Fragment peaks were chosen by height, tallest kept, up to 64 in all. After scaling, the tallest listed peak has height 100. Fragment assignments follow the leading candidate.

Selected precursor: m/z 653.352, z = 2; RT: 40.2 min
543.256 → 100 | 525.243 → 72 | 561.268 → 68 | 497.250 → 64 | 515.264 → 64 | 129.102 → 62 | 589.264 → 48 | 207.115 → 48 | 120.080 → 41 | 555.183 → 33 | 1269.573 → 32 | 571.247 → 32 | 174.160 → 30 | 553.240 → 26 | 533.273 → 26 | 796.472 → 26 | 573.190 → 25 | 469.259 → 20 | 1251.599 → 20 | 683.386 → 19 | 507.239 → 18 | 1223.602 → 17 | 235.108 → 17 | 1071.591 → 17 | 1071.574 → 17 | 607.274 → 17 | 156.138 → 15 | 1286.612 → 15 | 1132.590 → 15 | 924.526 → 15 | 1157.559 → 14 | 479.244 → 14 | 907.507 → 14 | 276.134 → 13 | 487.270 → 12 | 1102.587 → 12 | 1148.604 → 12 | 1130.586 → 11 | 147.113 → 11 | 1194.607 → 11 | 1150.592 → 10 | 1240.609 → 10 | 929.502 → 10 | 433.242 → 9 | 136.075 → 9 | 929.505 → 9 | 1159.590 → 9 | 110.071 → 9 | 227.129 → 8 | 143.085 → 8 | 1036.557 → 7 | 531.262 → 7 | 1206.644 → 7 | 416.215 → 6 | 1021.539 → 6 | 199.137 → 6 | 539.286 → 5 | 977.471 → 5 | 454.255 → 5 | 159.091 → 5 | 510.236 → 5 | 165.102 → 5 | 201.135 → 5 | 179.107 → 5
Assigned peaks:
147.11 y1 +K
433.24 y4 +QGT
683.39 y6 +IH
796.47 y7 +L
924.53 y8 +Q
1071.59 y9 +F
235.11 b2 +SF
510.24 b4 +FQ
1159.59 b10
129.10 y1-H2O
416.22 y4-NH3
907.51 y8-NH3
454.26 y8-NH3^2
207.12 a2
110.07 imm. H
120.08 imm. F
Proposed sequence: SFFQLIHQGTK, probability 45%; alternatively SFFQLLHQGTK, probability 45%
These differ only by I and L, which have the same mass.

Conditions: For digestion, trypsin was used.